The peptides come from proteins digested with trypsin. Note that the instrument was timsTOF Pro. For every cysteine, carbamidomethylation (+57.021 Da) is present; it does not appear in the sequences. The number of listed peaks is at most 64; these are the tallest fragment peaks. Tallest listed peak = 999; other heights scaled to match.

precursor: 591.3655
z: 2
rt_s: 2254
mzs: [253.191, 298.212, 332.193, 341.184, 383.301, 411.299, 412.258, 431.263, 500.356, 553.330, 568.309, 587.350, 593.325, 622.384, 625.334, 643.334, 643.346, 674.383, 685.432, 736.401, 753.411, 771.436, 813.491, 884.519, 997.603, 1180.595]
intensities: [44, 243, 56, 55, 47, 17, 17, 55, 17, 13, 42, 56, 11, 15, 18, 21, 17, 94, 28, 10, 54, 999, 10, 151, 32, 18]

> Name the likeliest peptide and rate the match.
LALLPSGVVQGK
ID confidence: 0.99

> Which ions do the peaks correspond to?
298.212 (b_3), 332.193 (y_3), 341.184 (internal PSGV), 383.301 (a_4), 411.299 (b_4), 431.263 (y_4), 568.309 (internal PSGVVQ), 587.350 (y_6), 674.383 (y_7), 771.436 (y_8), 884.519 (y_9), 997.603 (y_10)

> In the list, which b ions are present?
b3 and b4.

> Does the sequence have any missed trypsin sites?
None present.

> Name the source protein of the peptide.
Adenylosuccinate synthetase (purA, B8H3C9), residues 52 to 63.

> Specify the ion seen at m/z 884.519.
m/z 884.519 = y_9; the last 9 residues (LPSGVVQGK), charge 1+.